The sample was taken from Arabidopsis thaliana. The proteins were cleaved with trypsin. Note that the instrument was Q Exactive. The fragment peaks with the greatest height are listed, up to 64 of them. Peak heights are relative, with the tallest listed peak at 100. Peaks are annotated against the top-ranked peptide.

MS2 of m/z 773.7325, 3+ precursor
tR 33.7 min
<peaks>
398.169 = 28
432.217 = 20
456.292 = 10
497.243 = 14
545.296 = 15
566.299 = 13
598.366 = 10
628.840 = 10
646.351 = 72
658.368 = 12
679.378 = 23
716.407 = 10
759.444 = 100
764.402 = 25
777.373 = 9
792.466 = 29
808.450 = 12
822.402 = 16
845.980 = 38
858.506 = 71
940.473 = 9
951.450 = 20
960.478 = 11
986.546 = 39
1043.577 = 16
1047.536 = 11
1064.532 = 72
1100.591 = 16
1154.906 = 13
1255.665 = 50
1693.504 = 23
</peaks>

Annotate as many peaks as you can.
y4+ (432.217), y6+ (646.351), y7+ (759.444), y8+ (858.506), y9+ (986.546), y10+ (1043.577), y12+ (1255.665), b5+ (545.296), b7+ (822.402), b8+ (951.450), b9+ (1064.532), int(PDGQ) (398.169)

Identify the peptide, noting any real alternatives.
{"SSIEKNYELPDGQVITIGAER": "confident"}

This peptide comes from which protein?
Actin-8 (ACT8, Q96293), residues 236 to 256 (shared; other genes: 4).

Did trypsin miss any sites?
The number of missed sites is 1: after K5.